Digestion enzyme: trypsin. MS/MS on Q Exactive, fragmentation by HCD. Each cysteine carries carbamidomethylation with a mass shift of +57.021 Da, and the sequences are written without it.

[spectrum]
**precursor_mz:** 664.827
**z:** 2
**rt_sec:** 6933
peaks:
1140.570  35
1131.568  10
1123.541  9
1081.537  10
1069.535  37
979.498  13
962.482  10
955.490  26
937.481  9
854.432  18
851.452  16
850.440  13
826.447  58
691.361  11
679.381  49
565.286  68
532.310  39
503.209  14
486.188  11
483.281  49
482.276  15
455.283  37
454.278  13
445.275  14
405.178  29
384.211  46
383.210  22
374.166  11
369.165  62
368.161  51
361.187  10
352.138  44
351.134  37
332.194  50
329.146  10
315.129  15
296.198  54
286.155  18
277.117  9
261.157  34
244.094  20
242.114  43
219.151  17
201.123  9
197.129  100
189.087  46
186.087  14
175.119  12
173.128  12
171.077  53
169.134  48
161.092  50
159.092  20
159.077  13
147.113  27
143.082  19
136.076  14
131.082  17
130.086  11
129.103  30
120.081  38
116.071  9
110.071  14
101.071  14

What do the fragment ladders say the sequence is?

Precursor at m/z 664.827 and 2+, hence neutral mass 1327.639 Da.

y series from the C-terminal end, starting value H2O + H+ (19.018):
y1 147.113: +128.095 = K
y2 261.157: +114.044 = N
y3 332.194: +71.037 = A
y4 445.275: +113.081 = L/I
y5 532.310: +87.035 = S
y6 679.381: +147.071 = F
y7 826.447: +147.066 = F
y8 955.490: +129.043 = E
y9 1069.535: +114.045 = N
y10 1140.570: +71.035 = A
Gap between the last y ion and the whole peptide (MH+): 188.08 = a gap that fits G + M, or S + T (order open)

b series | from N-terminus | start H+ (1.007):
b2 189.087: +188.080 = a gap that fits G + M, or S + T (order open)
b4 374.166: +185.079 = a gap that fits A + N, or G + Q (order open)
b5 503.209: +129.043 = E

Sequence with mass gaps: <gap 188.080>ANEFFSLANK. Each L may be isoleucine.

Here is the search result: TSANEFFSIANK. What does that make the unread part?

TS accounts for the 188.080 gap (calc. 188.080).
The whole peptide comes to 1327.641 Da, against 1327.639 measured.

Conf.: 99%
Assignments: {"120.081": "imm. F", "129.103": "y(1)-H2O", "130.086": "y(1)-NH3", "147.113": "y(1)", "161.092": "a(2)", "171.077": "b(2)-H2O", "189.087": "b(2)", "242.114": "b(3)-H2O", "261.157": "y(2)", "315.129": "ANE internal", "332.194": "y(3)", "374.166": "b(4)", "445.275": "y(4)", "486.188": "b(5)-NH3", "503.209": "b(5)", "532.310": "y(5)", "679.381": "y(6)", "826.447": "y(7)", "937.481": "y(8)-H2O", "955.490": "y(8)", "1069.535": "y(9)", "1123.541": "y(10)-NH3", "1140.570": "y(10)"}